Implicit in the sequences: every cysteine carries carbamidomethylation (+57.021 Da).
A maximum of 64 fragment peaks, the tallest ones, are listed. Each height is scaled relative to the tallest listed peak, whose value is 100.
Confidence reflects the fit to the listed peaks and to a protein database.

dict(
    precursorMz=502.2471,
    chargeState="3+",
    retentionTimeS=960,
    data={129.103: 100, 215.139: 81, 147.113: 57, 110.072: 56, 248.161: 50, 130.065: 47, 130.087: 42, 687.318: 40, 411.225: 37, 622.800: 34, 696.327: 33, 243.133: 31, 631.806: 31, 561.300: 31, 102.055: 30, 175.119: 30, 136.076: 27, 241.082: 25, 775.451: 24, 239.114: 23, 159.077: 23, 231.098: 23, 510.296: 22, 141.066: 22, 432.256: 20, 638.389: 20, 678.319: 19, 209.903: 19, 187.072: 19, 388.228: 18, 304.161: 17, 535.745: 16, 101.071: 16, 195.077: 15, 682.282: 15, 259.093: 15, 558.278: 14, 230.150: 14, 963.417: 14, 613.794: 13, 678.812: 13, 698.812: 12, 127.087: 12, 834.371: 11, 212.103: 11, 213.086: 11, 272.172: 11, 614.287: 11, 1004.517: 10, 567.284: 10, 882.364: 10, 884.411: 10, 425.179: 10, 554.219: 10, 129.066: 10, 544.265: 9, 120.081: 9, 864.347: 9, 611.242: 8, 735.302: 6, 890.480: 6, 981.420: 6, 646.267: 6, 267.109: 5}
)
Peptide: IEEENDHKVYTK
Est. probability: 0.99
Other possibilities: n/a
Theoretical neutral mass: 1503.7205 Da
Precursor mass error: -0.7 ppm
Matched intensity: 60%
Backbone bonds with an ion: 11 of 11
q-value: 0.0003
Source protein: Uncharacterized protein (CD630_18150, Q187C5)
Protein positions: 95-106
Protein's organism: Clostridioides difficile
Order not shown by the fragments: none
Ion assignments:
- immonium E, 102.06
- immonium H, 110.07
- y1-H2O, 129.10
- y1-NH3, 130.09
- immonium Y, 136.08
- y1, 147.11
- a2, 215.14
- y2-H2O, 230.15
- int(EE-CO), 231.10
- int(EE-H2O), 241.08
- b2, 243.13
- y2, 248.16
- int(EE), 259.09
- y6^2, 388.23
- y3, 411.23
- y4, 510.30
- y9-H2O^2, 558.28
- y9^2, 567.28
- y10-H2O^2, 622.80
- y10^2, 631.81
- y5, 638.39
- y11-H2O^2, 687.32
- y11^2, 696.33
- y6, 775.45
- y7, 890.48
- y8, 1004.52

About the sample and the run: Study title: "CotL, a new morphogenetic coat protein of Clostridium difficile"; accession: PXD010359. Sample origin: Clostridioides difficile 630. Sample details: strain: 630; material: spores; extract: total spore proteins, urea 8 M. Enzyme: trypsin. Which instrument and fragmentation? Q Exactive HF and HCD.